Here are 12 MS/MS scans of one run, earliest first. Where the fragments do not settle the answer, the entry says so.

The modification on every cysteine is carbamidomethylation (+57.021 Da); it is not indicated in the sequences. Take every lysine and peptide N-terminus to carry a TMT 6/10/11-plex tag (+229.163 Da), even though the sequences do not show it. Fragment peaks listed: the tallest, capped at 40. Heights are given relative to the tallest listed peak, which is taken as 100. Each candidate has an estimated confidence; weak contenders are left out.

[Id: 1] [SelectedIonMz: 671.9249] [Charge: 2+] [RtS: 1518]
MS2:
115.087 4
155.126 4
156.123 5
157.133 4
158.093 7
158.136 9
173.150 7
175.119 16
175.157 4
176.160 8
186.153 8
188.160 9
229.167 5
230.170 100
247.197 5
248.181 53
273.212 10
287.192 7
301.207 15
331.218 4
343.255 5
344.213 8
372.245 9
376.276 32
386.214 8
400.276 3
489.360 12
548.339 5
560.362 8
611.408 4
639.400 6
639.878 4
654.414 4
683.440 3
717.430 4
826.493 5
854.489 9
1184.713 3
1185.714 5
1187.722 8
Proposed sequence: ALM(+15.99)RHLK (medium, 70%) / other (very low, 30%)
Precursor neutral mass: 1341.835 Da
Annotated peaks:
mz,ion
230.170,intact tag
376.276,y1
301.207,b1
489.360,y2
273.212,a1
854.489,b5
826.493,a5
717.430,b4

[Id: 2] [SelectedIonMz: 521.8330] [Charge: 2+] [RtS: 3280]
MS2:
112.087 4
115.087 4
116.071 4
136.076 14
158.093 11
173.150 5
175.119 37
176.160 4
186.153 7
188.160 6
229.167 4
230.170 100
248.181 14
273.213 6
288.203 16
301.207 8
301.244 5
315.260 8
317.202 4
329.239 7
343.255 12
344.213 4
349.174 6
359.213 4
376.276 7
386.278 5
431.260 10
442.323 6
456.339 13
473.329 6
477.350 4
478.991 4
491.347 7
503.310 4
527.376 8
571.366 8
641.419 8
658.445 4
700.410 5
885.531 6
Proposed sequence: ILANQVR (low, 60%) / other (low, 40%)
Precursor neutral mass: 1041.651 Da
Annotated peaks:
mz,ion
230.170,intact tag
175.119,y1
456.339,b2
343.255,b1
158.093,y1-NH3
641.419,b4
315.260,a1
527.376,b3
700.410,y6
112.087,imm(R-NH3)

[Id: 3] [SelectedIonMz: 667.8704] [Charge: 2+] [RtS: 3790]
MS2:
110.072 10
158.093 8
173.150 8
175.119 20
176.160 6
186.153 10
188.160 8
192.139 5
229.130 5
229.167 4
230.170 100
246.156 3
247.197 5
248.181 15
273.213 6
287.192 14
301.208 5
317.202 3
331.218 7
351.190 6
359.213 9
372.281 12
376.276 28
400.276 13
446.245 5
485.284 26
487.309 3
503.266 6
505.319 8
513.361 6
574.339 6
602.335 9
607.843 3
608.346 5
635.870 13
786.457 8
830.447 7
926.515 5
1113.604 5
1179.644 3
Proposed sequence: GIITGDM(+15.99)GVAR (fairly high, 90%)
Mods: oxidation on M7
Error: +2.7 ppm
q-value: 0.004
Precursor neutral mass: 1333.726 Da
Annotated peaks:
mz,ion
230.170,intact tag
485.284,y5-CH4SO
175.119,y1
287.192,b1
400.276,b2
635.870,precursor-CH4SO++
372.281,a2
158.093,y1-NH3
786.457,b6
513.361,b3
229.130,y2-NH3
926.515,b8-CH4SO
246.156,y2

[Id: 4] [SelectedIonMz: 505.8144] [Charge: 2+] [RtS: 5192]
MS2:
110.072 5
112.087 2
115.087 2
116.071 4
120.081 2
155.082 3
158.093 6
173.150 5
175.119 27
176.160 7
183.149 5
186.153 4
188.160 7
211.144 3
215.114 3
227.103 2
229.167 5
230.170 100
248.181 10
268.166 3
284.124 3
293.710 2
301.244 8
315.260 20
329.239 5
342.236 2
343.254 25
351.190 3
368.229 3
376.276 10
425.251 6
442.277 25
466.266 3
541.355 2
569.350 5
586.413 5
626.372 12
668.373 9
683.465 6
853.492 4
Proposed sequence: LPEGPIR (very low, 35%) / other (medium, 65%)
Precursor neutral mass: 1009.614 Da
Annotated peaks:
mz,ion
230.170,intact tag
175.119,y1
343.254,b1
442.277,y4
315.260,a1
626.372,b4
668.373,y6
158.093,y1-NH3
425.251,y4-NH3
569.350,b3
368.229,y3-NH3
284.124,PEG internal
268.166,GPI internal
541.355,a3
112.087,imm(R-NH3)

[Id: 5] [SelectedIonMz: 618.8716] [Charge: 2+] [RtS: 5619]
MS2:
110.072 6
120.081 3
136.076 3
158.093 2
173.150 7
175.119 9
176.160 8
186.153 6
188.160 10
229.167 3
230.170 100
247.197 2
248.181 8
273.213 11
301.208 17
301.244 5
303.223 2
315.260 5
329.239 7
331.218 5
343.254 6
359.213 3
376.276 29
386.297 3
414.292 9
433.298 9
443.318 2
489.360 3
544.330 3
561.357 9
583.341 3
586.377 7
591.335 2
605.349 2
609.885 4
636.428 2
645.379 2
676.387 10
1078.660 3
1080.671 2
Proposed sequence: ALFDQGK (fairly high, 90%)
Mods: only the fixed ones
Error: +0.5 ppm
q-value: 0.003
Precursor neutral mass: 1235.729 Da
Annotated peaks:
mz,ion
230.170,intact tag
376.276,y1
301.208,b1
273.213,a1
676.387,b4
561.357,b3
414.292,b2
433.298,y2
120.081,imm(F)
386.297,a2
544.330,y3-NH3

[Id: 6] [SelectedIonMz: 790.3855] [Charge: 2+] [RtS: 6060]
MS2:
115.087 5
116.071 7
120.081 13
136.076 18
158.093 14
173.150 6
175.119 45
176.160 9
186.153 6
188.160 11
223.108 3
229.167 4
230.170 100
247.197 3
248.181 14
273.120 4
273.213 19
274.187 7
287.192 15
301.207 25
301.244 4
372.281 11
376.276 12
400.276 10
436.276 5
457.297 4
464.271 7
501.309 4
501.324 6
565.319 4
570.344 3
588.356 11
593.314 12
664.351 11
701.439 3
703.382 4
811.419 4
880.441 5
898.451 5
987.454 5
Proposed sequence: AYEAFSYSAADR (fairly high, 90%)
Mods: only the fixed ones
Error: +3.0 ppm
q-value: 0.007
Precursor neutral mass: 1578.756 Da
Annotated peaks:
mz,ion
230.170,intact tag
175.119,y1
301.207,b1
273.213,a1
136.076,imm(Y)
158.093,y1-NH3
120.081,imm(F)
593.314,b3
664.351,b4
464.271,b2
987.454,y9
436.276,a2
898.451,b6
880.441,b6-H2O
811.419,b5
565.319,a3
273.120,y2-NH3

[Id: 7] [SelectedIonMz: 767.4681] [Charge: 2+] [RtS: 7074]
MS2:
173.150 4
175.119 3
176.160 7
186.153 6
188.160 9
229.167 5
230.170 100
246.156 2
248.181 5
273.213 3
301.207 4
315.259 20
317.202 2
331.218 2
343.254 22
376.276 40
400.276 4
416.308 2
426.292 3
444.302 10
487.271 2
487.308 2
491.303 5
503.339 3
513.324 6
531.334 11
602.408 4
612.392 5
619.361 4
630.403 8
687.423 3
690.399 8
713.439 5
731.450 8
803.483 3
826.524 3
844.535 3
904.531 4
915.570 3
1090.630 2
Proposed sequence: TTSVIIAQDK (low, 60%) / TTVSIIAQDK (very low, 35%)
Precursor neutral mass: 1532.922 Da
Annotated peaks, assuming the first:
mz,ion
230.170,intact tag
376.276,y1
731.450,b5
690.399,y4
713.439,b5-H2O
491.303,y2
619.361,y3
915.570,b7
844.535,b6
803.483,y5
826.524,b6-H2O
331.218,b1

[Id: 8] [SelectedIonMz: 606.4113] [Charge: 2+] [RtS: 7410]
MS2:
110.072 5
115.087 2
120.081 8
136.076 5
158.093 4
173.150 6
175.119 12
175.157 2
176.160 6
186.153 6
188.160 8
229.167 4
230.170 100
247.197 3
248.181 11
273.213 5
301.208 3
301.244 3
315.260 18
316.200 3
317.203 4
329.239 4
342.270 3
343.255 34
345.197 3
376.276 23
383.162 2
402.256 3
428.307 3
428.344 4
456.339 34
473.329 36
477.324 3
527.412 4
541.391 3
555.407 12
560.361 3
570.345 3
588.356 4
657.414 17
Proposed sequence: ILVPSPK (medium, 80%) / other (very low, 20%)
Precursor neutral mass: 1210.808 Da
Annotated peaks:
mz,ion
230.170,intact tag
473.329,y2
343.255,b1
456.339,b2
376.276,y1
315.260,a1
657.414,y4
555.407,b3
428.344,a2
527.412,a3
560.361,y3

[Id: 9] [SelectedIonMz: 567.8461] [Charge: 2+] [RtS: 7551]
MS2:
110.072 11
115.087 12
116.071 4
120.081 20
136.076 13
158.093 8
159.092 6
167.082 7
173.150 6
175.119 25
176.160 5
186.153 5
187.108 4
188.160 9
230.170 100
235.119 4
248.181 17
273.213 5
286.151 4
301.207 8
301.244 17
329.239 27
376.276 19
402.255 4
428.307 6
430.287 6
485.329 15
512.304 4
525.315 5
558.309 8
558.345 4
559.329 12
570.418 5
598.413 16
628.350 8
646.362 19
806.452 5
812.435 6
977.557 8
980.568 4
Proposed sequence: VVGLFSQR (medium, 70%) / other (very low, 30%)
Precursor neutral mass: 1133.678 Da
Annotated peaks:
mz,ion
230.170,intact tag
329.239,b1
175.119,y1
120.081,imm(F)
301.244,a1
598.413,b4
485.329,b3
559.329,precursor-NH3++
158.093,y1-NH3
428.307,b2
806.452,y7
570.418,a4
286.151,y2-NH3

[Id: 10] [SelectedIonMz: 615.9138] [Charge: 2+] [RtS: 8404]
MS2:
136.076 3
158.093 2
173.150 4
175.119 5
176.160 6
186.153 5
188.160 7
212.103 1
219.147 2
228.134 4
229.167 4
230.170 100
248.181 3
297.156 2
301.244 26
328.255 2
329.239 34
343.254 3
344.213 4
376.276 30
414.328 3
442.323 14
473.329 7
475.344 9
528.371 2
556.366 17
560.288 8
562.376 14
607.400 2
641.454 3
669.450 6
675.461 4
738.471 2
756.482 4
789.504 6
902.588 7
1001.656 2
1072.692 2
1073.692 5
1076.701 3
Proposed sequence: VINLSVK (fairly high, 90%)
Mods: only the fixed ones
Error: +1.4 ppm
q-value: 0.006
Precursor neutral mass: 1229.813 Da
Annotated peaks:
mz,ion
230.170,intact tag
329.239,b1
376.276,y1
301.244,a1
556.366,b3
442.323,b2
562.376,y3
475.344,y2
902.588,y6
789.504,y5
669.450,b4
675.461,y4
756.482,b5
228.134,IN internal
641.454,a4
414.328,a2
738.471,b5-H2O
528.371,a3
607.400,precursor-NH3++

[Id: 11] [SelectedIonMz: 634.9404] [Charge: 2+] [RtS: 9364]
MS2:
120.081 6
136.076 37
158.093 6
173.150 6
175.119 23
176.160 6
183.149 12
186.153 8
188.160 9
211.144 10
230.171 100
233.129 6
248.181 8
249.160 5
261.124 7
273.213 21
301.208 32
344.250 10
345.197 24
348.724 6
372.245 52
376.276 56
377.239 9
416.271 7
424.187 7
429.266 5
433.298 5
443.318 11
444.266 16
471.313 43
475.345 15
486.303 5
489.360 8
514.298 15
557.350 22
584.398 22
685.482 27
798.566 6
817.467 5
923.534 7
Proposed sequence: LQIPVLK (very low, 30%) / other (medium, 70%)
Precursor neutral mass: 1267.866 Da
Annotated peaks:
mz,ion
230.171,intact tag
376.276,y1
471.313,b2
685.482,y4
584.398,b3
443.318,a2
489.360,y2
798.566,y5

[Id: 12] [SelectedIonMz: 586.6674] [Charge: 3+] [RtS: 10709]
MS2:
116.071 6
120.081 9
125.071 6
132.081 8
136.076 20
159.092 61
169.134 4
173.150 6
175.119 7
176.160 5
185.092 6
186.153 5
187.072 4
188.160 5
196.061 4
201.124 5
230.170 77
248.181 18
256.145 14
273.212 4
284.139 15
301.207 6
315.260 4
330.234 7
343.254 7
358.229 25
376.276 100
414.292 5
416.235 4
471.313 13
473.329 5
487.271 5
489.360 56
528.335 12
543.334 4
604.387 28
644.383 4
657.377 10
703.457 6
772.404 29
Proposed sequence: QLGEDPWVDIK (high, 99%)
Mods: only the fixed ones
Error: +2.2 ppm
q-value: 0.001
Precursor neutral mass: 1756.980 Da
Annotated peaks:
mz,ion
376.276,y1
230.170,intact tag
159.092,imm(W)
489.360,y2
772.404,b5
604.387,y3
358.229,b1
284.139,PW internal
256.145,PW-CO internal
471.313,b2
528.335,b3
657.377,b4
330.234,a1
703.457,y4
187.072,GE internal

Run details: The enzyme used for digestion was trypsin. The peptide ions were fragmented by HCD; the mass spectrometer was Q Exactive HF.